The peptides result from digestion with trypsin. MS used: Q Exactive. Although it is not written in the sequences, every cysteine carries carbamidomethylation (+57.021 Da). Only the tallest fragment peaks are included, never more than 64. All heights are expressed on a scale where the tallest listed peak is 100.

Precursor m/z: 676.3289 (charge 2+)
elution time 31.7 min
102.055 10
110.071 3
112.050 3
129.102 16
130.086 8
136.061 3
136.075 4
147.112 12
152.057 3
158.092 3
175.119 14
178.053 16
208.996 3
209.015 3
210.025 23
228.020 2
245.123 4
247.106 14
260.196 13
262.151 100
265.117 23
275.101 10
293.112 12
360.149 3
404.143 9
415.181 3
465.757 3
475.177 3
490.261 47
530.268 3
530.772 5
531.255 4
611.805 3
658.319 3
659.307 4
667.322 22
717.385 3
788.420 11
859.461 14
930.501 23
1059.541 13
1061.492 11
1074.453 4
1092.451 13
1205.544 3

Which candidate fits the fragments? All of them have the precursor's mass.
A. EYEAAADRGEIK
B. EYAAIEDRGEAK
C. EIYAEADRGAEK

A - EYEAAADRGEIK. Matched fragment ions of the b and y series: 13 for A, 6 for B and 3 for C.

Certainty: very strong, 99%
Assignments:
y1 +K	147.11
y2 +I	260.20
y6	717.39
y7 +A	788.42
y8 +A	859.46
y9 +A	930.50
y9 2+	465.76
y10 +E	1059.54
y10 2+	530.27
y11 2+ +Y	611.81
b2 +EY	293.11
b10	1092.45
b11 +I	1205.54
y1-H2O	129.10
y1-NH3	130.09
b2-H2O	275.10
b3-H2O	404.14
b4-H2O	475.18
b10-H2O	1074.45
a1	102.06
a2	265.12
precursor-H2O 2+	667.32
Imm-Y	136.08